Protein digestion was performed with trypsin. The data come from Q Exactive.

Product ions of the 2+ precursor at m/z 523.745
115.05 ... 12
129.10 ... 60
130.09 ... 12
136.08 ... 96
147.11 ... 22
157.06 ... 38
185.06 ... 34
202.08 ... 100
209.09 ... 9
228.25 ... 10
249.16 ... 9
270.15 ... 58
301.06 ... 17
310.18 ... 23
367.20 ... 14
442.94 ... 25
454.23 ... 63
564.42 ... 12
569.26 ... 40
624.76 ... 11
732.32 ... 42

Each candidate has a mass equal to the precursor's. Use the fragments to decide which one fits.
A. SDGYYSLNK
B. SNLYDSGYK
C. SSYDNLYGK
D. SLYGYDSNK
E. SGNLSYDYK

It is B, SNLYDSGYK. Ion types: b and y; matched: 1 for A, 7 for B, 2 for C, 1 for D and 2 for E.

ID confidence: 99%
Assigned peaks: 129.10 -> y1-H2O, 130.09 -> y1-NH3, 136.08 -> Imm-Y, 147.11 -> y1, 185.06 -> b2-NH3, 202.08 -> b2, 310.18 -> y2, 367.20 -> y3, 454.23 -> y4, 569.26 -> y5, 732.32 -> y6